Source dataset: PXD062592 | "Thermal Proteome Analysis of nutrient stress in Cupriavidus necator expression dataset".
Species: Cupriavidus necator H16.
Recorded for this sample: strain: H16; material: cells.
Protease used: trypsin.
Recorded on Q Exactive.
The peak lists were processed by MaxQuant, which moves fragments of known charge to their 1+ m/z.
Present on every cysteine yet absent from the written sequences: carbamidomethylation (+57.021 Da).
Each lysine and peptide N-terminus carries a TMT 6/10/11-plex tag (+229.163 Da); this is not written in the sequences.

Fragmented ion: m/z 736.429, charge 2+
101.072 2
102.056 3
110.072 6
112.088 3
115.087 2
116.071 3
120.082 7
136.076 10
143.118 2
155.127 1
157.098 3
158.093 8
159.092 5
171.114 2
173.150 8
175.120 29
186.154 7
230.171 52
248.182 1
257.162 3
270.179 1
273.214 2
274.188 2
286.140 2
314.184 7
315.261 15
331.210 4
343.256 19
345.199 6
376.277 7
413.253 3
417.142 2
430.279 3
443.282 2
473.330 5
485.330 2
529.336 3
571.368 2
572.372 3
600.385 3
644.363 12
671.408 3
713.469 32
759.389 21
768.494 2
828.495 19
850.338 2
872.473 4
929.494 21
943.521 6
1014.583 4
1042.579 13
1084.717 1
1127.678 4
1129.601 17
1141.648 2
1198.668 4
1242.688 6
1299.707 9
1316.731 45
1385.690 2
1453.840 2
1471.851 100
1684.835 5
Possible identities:
- LWDDLGLVGVR (confidence 99%)
Modified residues: only the fixed ones | Calculated mass: 1470.8398 Da | Explained intensity: 73% | Protein's organism: Cupriavidus necator | Measured neutral mass: 1470.843 Da
Explained peaks:
| m/z | ion |
|---|---|
| 175.12 | y1 +R |
| 274.19 | y2 +V |
| 331.21 | y3 +G |
| 430.28 | y4 +V |
| 600.39 | y6 +GL |
| 713.47 | y7 +L |
| 828.50 | y8 +D |
| 943.52 | y9 +D |
| 1129.60 | y10 +W |
| 343.26 | b1 +L |
| 529.34 | b2 +W |
| 644.36 | b3 +D |
| 759.39 | b4 +D |
| 872.47 | b5 +L |
| 929.49 | b6 +G |
| 1042.58 | b7 +L |
| 1141.65 | b8 +V |
| 1198.67 | b9 +G |
| 158.09 | y1-NH3 |
| 257.16 | y2-NH3 |
| 314.18 | y3-NH3 |
| 413.25 | y4-NH3 |
| 315.26 | a1 |
| 1014.58 | a7 |
| 1471.85 | parent |
| 143.12 | internal-LG-CO |
| 157.10 | internal-VG |
| 171.11 | internal-LG |
| 286.14 | internal-DLG |
| 417.14 | internal-WDD |
| 112.09 | imm R-NH3 |
| 159.09 | imm W |
| 230.17 | tag ion |